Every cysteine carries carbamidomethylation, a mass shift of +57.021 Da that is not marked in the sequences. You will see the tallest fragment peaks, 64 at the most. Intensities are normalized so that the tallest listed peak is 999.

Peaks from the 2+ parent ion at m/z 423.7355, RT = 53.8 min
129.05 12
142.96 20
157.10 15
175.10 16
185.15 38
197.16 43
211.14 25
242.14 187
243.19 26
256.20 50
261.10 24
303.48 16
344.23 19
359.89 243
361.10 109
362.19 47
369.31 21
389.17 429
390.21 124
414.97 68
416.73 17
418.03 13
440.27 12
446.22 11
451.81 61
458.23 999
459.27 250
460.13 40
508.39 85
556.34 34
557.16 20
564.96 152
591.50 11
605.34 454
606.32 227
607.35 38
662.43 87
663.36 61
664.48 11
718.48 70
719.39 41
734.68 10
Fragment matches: b2 at 129.05 | y1 at 175.10 | b3 at 242.14 | y5++ at 359.89 | b4 at 389.17 | b4 isotope at 390.21 | y3 at 458.23 | y3 isotope at 459.27 | y4 at 605.34 | y4 isotope at 606.32 | y5 at 718.48 | y5 isotope at 719.39
Match: GALFPWR (prob. 0.99)
Modified residues: none
Chemical formula: C42H59N11O8
Error: +1.9 ppm
Matched intensity: 72%
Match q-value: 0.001
Observed mass: 845.456 Da

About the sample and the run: Species: Cutibacterium granulosum DSM 20700. Digest: trypsin. Fragmentation: CID; instrument: Orbitrap Fusion Lumos. Fragments were measured at unit resolution, so match them within 0.5 m/z.